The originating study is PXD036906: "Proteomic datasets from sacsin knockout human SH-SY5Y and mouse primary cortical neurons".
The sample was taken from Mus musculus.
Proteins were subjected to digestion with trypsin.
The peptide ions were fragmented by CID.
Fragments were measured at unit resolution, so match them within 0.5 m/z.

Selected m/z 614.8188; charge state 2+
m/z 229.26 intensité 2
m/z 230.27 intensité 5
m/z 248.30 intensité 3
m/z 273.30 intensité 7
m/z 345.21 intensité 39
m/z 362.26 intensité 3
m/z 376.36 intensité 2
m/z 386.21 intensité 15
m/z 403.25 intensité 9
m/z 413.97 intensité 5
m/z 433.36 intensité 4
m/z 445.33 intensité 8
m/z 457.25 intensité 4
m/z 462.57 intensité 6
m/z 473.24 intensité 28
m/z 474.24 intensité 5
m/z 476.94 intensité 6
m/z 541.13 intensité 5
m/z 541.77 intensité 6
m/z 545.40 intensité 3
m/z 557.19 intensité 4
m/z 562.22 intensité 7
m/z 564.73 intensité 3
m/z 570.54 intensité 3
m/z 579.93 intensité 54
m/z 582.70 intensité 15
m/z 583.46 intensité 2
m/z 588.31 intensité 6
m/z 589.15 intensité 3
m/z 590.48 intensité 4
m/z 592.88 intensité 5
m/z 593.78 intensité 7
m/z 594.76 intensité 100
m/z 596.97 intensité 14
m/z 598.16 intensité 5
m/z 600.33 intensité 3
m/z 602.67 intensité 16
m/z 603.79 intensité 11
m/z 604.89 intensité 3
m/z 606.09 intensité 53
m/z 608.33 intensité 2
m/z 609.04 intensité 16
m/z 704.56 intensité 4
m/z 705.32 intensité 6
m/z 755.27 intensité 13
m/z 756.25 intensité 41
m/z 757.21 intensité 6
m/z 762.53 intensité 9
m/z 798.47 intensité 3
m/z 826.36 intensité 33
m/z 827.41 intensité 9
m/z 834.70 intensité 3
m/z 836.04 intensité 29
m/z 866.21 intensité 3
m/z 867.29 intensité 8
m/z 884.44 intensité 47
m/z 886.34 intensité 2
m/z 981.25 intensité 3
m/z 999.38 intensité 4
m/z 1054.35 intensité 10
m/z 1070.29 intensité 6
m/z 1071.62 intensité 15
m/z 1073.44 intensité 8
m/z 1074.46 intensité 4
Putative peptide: [+229.1629]-DQPGQAPMR
Est. probability: 99%
Chemical formula: C48[13C]4H86N15[15N]O16S
Theoretical neutral mass: 1227.6233 Da
Precursor mass error: -0.2 ppm
Backbone bonds with an ion: 5 of 8
From protein: Ral GTPase-activating protein subunit alpha-1 (Ralgapa1, Q6GYP7)
Position in protein: 722-730
Taxon: Mus musculus
Matched peaks:
b1: 345.21
y3-NH3: 386.21
y3: 403.25
a2: 445.33
y4-NH3: 457.25
b2: 473.24
p-H2O^2: 606.09
b5: 755.27
y7: 756.25
y7 isotope: 757.21
b6: 826.36
b6 isotope: 827.41
y8: 884.44
b8: 1054.35